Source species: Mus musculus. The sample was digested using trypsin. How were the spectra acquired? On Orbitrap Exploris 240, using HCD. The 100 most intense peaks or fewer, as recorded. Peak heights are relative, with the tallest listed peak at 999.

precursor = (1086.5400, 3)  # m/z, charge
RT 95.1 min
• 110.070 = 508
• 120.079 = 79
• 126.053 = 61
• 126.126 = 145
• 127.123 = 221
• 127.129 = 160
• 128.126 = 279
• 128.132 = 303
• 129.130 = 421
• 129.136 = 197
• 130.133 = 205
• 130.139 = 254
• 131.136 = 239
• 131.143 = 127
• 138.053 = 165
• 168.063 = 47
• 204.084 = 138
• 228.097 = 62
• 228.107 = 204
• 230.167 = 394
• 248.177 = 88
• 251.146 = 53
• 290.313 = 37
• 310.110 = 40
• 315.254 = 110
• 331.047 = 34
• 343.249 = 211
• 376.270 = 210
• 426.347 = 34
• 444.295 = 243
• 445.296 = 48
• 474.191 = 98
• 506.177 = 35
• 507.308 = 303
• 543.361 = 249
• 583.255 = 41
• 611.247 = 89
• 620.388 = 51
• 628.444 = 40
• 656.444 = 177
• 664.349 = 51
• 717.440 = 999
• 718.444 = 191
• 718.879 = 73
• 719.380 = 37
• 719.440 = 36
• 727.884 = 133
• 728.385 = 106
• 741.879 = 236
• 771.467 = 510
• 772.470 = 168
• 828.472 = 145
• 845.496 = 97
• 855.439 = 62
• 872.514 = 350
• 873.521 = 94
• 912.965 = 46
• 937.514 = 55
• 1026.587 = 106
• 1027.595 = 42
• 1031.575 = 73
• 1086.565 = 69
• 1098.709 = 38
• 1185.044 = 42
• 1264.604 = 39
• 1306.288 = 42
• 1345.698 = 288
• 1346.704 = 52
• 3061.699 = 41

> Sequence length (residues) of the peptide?
Number of residues: 24.

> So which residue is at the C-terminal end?
The residue is lysine (K).

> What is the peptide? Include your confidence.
{"(tmt)-LTVIDTPGFGDHINNENC(cam)WQPIMK(tmt)": "near certain"}

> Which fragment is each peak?
imm. H 110.070
imm. F 120.079
reporter ion 126.126
reporter ion 127.123
reporter ion 127.129
reporter ion 128.126
reporter ion 128.132
reporter ion 129.130
reporter ion 129.136
reporter ion 130.133
reporter ion 130.139
reporter ion 131.136
reporter ion 131.143
whole tag 230.167
internal-HI 251.146
internal-GDH 310.110
a1+ 315.254
b1+ 343.249
y1+ 376.270
b2+ 444.295
b2+ isotope 445.296
internal-PGFGD 474.191
y2+ 507.308
b3+ 543.361
internal-PGFGDH 611.247
y3+ 620.388
a4+ 628.444
b4+ 656.444
y4+ 717.440
y4+ isotope 718.444
b12++ 741.879
b5+ 771.467
b5+ isotope 772.470
y5-NH3+ 828.472
y5+ 845.496
b14++ 855.439
b6+ 872.514
b6+ isotope 873.521
b8+ 1026.587
b8+ isotope 1027.595
y6+ 1031.575
y18-NH3++ 1185.044
b11+ 1345.698
b11+ isotope 1346.704